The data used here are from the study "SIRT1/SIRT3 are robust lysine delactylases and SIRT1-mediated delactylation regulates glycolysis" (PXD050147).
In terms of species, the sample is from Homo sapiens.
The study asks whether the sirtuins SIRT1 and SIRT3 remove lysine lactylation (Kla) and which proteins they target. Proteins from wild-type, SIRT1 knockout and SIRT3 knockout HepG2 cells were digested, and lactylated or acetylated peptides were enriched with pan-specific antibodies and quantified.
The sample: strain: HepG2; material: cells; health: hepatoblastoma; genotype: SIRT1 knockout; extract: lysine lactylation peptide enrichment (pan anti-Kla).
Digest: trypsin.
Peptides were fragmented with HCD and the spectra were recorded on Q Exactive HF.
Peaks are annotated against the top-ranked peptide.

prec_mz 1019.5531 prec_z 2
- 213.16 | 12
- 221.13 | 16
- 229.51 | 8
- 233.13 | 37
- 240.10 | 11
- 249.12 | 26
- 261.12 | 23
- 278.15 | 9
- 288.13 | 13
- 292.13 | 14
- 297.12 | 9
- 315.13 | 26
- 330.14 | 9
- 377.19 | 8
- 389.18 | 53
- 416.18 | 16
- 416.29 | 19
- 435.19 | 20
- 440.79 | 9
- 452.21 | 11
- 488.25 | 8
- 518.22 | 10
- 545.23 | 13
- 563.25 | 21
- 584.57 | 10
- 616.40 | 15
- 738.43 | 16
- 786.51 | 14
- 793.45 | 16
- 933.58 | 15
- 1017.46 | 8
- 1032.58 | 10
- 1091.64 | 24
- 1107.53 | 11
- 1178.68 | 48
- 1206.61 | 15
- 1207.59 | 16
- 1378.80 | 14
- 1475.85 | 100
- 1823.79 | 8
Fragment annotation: y(14) 1475.85, y(11) 1178.68, int. GEQ 315.13, b(2) 249.12, y(10) 1091.64, b(5) 563.25, b(4) 435.19, y(4) 416.29, y(14)(2+) 738.43, a(2) 221.13, int. TGEQ 416.18, y(15)-H2O(2+) 793.45, y(8) 933.58, y(5) 616.40, y(13) 1378.80, y(7) 786.51, b(5)-H2O 545.23, b(3)-H2O 288.13, int. LV 213.16, a(3) 278.15, int. GEQ-H2O 297.12
Best match: FTGEQPSISGTFGLK[Lactyl]GLVK [75%]
Neutral mass: 2037.092 Da